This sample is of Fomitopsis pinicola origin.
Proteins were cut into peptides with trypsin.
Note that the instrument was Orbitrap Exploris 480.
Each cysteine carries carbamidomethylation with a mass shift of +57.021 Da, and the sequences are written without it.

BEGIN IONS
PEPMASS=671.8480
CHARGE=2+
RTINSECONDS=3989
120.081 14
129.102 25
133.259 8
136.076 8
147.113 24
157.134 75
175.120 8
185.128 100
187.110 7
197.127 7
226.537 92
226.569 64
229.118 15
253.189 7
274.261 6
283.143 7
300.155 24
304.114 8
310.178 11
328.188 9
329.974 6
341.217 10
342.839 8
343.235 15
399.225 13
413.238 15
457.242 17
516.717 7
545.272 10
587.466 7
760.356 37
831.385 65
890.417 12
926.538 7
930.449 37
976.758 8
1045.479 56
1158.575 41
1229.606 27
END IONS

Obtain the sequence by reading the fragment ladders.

The 2+ precursor at m/z 671.8480 corresponds to a neutral mass of 1341.681 Da.

y series read C-terminus first; origin at water plus a proton (19.018):
y1 147.113: +128.095 = K
y2 310.178: +163.065 = Y
y3 457.242: +147.064 = F
y ion 760.356: +303.114 = a gap, not read here
y ion 831.385: +71.029 = A
y ion 930.449: +99.064 = V
y ion 1045.479: +115.030 = D
y ion 1158.575: +113.096 = L/I
y ion 1229.606: +71.031 = A
From the last y ion to the whole peptide (MH+): 113.08 = L/I

In the b series, reading runs from the N-terminus and begins at a proton (1.007):
b2 185.128: +184.121 = maybe A + L/I; order not shown
b4 413.238: +228.110 = maybe D + L/I, or E + V, or M + P; order not shown

Putting the steps together: LALDVA<303.114>FYK. This is not a full sequence. L stands for leucine or isoleucine, which have the same mass.

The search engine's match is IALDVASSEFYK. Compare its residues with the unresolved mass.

- SSE: calculated 303.107, observed 303.114
Total: 1341.682 Da calculated, 1341.681 Da from the precursor.

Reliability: 99%
Peaks accounted for: b2 185.128 | a2 157.134 | y7 831.385 | y9 1045.479 | y10 1158.575 | y6 760.356 | y8 930.449 | y11 1229.606 | y1-H2O 129.102 | internal ALD 300.155 | y1 147.113 | y3 457.242 | internal LD 229.118 | b4 413.238 | Imm-F 120.081 | internal ALDV 399.225 | y2 310.178 | internal LDV 328.188 | Imm-Y 136.076 | internal SSE 304.114